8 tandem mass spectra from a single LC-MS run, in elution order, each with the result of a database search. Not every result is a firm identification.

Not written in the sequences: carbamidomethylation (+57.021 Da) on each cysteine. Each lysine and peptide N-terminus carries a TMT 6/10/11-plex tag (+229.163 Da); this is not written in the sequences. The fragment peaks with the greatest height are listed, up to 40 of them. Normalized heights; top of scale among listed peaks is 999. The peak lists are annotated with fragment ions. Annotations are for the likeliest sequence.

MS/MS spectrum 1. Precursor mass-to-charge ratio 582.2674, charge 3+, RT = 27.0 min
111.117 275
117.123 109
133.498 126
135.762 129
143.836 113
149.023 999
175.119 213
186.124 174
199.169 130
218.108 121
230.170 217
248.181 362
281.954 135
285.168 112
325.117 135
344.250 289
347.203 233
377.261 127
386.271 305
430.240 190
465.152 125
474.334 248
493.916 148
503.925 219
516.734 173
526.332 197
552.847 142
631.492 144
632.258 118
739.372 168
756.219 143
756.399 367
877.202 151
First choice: no peptide assigned

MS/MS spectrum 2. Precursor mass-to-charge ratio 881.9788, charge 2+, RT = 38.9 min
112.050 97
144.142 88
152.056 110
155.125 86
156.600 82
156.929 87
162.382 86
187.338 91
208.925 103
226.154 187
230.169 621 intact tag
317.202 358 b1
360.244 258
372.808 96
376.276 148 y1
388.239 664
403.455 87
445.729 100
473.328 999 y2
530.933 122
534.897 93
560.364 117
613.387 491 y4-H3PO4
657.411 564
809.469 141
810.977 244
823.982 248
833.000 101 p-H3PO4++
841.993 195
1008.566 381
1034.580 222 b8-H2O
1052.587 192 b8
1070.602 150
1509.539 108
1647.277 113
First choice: SIEASVHVS[Phospho]APK
Estimated probability: 0.70
Not ruled out: none of these (confidence 0.30)

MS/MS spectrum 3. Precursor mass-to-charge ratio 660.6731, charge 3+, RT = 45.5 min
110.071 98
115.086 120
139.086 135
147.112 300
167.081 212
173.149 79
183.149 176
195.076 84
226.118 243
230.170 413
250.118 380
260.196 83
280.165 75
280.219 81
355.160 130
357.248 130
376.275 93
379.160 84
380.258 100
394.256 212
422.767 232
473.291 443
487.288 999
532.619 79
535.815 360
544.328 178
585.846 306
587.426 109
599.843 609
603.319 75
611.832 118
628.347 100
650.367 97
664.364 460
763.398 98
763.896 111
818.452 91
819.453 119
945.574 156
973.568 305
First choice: unassigned

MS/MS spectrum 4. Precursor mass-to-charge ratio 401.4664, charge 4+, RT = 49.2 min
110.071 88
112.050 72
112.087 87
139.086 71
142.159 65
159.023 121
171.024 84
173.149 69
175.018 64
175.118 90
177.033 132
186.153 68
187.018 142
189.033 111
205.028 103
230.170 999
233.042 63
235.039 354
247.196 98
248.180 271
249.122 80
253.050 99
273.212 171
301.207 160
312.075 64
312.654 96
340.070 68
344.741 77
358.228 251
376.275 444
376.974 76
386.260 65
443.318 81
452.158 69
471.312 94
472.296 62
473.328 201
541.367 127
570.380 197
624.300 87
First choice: no peptide assigned

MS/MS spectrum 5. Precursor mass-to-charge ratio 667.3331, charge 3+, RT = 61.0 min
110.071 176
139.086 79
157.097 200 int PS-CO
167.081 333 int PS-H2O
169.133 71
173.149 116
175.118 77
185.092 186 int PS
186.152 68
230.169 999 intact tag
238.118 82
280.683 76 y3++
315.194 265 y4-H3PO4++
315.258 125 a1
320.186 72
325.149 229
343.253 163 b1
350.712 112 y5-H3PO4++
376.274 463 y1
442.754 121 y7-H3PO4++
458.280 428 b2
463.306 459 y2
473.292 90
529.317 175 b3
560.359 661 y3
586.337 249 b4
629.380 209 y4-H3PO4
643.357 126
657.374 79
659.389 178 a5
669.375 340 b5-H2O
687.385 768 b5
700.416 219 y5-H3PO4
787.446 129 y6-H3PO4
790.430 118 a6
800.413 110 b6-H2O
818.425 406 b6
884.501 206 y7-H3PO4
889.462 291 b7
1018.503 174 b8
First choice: IDAGTMAEPSAS[Phospho]PSK
Estimated probability: 0.99
Not ruled out: none
Intensity explained: 87% | Protein's organism: Homo sapiens | Order not fixed by the main ion series: P9-S12

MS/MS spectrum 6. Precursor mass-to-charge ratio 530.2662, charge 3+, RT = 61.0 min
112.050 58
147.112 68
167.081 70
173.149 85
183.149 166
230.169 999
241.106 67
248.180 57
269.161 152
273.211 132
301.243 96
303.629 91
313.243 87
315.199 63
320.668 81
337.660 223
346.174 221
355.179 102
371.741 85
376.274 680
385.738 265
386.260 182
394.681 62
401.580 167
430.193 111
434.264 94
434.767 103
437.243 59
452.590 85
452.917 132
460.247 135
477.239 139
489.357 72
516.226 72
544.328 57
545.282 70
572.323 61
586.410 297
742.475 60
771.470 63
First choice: no reliable match

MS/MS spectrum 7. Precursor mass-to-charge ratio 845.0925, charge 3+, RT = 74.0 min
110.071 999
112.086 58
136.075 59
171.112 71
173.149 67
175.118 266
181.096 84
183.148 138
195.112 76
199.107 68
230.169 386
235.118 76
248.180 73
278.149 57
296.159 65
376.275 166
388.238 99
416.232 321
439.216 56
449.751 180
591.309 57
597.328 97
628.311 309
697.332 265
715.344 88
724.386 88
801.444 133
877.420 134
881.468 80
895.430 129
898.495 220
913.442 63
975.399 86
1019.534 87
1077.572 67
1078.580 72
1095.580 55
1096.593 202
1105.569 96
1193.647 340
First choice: unknown

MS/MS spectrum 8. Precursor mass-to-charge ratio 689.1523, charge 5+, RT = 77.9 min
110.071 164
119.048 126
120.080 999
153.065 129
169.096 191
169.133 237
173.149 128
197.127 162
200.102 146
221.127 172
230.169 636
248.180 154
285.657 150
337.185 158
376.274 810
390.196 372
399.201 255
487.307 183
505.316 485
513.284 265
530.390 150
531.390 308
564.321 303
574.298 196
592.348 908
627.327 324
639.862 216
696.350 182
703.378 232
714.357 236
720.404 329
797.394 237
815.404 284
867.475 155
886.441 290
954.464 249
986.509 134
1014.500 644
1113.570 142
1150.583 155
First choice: unknown

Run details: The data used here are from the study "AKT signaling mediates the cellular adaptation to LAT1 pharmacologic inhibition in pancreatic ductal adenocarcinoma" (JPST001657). Taxon: Homo sapiens. The study asks how pancreatic cancer cells adapt to pharmacologic inhibition of the amino acid transporter LAT1. MIA PaCa-2 cells were treated with the LAT1 inhibitor JPH203, and a second experiment combined it with the AKT inhibitor MK-2206. Each experiment is one TMT-multiplexed set: the phosphoproteomics set was enriched by IMAC and run as several fractions, and the combination set was run as two runs. Proteins were subjected to digestion with trypsin. Data were collected on Q Exactive.